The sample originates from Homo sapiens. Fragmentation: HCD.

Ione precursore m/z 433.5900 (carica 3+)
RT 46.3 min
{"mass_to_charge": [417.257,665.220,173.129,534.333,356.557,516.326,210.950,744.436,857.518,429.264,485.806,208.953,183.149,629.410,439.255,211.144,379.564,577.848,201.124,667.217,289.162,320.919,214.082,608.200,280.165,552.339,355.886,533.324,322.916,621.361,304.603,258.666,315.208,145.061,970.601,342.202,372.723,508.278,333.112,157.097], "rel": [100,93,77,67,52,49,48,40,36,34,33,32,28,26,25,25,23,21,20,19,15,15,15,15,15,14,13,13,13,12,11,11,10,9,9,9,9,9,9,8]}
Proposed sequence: GSSPLLDIVGGRK
Reliability: 0.90
Formula: C56H99N17O18; Precursor mass error: +9.8 ppm; Share of listed intensity explained: 59%; Bond coverage: 9 of 12; From protein: Azurocidin (AZU1, P20160); Protein's organism: Homo sapiens; Residues whose order the peaks leave open: G10-K13
Peak labels:
145.061: b2
157.097: int VG
183.149: int PL-CO
211.144: int PL
214.082: b3-H2O
258.666: y5²⁺
315.208: y6²⁺
342.202: int LLD
356.557: y10³⁺
372.723: y7²⁺
417.257: y4
429.264: y8²⁺
439.255: int PLLD
485.806: y9²⁺
516.326: y5
534.333: y10²⁺
552.339: int PLLDI
577.848: y11²⁺
621.361: y12²⁺
629.410: y6
744.436: y7
857.518: y8
970.601: y9